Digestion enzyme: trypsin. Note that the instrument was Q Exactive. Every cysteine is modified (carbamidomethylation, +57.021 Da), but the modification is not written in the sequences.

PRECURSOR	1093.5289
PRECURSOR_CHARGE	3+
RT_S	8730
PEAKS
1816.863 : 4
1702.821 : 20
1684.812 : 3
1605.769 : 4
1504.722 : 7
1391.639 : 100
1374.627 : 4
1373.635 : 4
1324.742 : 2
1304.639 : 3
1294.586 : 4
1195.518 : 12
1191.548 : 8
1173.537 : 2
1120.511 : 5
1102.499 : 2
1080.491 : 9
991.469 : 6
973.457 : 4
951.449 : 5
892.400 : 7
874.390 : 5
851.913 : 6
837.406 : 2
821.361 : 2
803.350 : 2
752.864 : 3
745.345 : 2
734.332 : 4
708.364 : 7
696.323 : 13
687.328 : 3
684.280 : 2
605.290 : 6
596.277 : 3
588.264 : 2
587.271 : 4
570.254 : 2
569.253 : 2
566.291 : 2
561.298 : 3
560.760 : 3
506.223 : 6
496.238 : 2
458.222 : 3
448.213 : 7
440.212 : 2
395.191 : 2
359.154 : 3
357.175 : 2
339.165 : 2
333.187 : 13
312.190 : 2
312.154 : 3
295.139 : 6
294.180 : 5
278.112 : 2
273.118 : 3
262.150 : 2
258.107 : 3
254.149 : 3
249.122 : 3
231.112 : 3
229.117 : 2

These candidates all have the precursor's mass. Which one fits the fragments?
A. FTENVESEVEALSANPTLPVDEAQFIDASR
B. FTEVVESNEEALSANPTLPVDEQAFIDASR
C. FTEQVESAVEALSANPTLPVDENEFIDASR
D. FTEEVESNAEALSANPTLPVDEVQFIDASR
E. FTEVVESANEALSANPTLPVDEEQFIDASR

C. Match counts for b and y ions: 6 for A, 6 for B, 28 for C, 6 for D and 7 for E.

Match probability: 99%
Peak annotations: 229.12 [int. VE]; 231.11 [b2-H2O]; 249.12 [b2]; 258.11 [int. EQ]; 262.15 [y2]; 273.12 [int. SAN]; 294.18 [int. PTL-H2O]; 312.15 [int. PVD]; 312.19 [int. PTL]; 333.19 [y3]; 339.17 [int. EQV-H2O]; 357.18 [int. EQV]; 359.15 [int. TEQ]; 448.21 [y4]; 458.22 [int. TEQV]; 506.22 [b4]; 561.30 [y5]; 588.26 [b5-NH3]; 605.29 [b5]; 684.28 [int. PVDENE]; 696.32 [y12²⁺]; 708.36 [y6]; 734.33 [b6]; 752.86 [y13²⁺]; 803.35 [b7-H2O]; 821.36 [b7]; 837.41 [y7]; 851.91 [y15²⁺]; 874.39 [b8-H2O]; 892.40 [b8]; 951.45 [y8]; 973.46 [b9-H2O]; 991.47 [b9]; 1080.49 [y9]; 1102.50 [b10-H2O]; 1120.51 [b10]; 1173.54 [b11-H2O]; 1191.55 [b11]; 1195.52 [y10]; 1294.59 [y11]; 1304.64 [b12]; 1374.63 [b13-NH3]; 1391.64 [y12]; 1504.72 [y13]; 1605.77 [y14]; 1684.81 [y15-H2O]; 1702.82 [y15]; 1816.86 [y16]